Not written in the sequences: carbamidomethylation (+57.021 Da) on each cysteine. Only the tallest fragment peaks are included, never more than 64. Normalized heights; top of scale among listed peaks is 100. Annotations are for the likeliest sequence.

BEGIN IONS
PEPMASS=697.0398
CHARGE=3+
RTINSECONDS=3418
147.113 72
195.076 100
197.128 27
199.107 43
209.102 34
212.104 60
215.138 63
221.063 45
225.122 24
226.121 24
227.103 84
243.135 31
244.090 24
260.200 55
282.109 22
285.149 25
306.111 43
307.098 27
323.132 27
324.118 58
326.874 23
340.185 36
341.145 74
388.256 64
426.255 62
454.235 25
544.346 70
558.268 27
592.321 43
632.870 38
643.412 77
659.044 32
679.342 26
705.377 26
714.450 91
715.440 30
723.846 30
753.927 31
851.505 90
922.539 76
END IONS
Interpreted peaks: 195.076 [b2-NH3+], 714.450 [y8+], 851.505 [y9+], 227.103 [PE internal], 643.412 [y7+], 922.539 [y10+], 341.145 [b3+], 147.113 [y1+], 544.346 [y6+], 388.256 [y4+], 215.138 [EL-CO internal], 426.255 [y9++], 212.104 [b2+], 324.118 [b3-NH3+], 260.200 [y2+], 199.107 [PE-CO internal], 340.185 [PEL internal], 209.102 [AH internal], 243.135 [EL internal], 753.927 [y15++], 723.846 [b13++], 323.132 [b3-H2O+], 454.235 [b4+], 225.122 [EL-H2O internal]
Top candidate: NPELENKDQVAHAVGVGAIK
Match confidence: near certain
PTMs: none
Molecular formula: C90H149N27O30
Calculated mass: 2088.0964 Da
Matched intensity: 74%
Bonds covered: 12 of 19
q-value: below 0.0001
Precursor neutral mass: 2088.098 Da

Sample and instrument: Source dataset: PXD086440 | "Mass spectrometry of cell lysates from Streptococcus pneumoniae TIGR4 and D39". Species listed for the study: Streptococcus pneumoniae TIGR4 and Streptococcus pneumoniae D39. The sample: strain: D39; genotype: wild type; material: cell lysate; extract: size-exclusion fractions 4-5, >10 kDa, SDS-PAGE band. The sample was digested using trypsin. Mass spectrometer used: Q Exactive HF.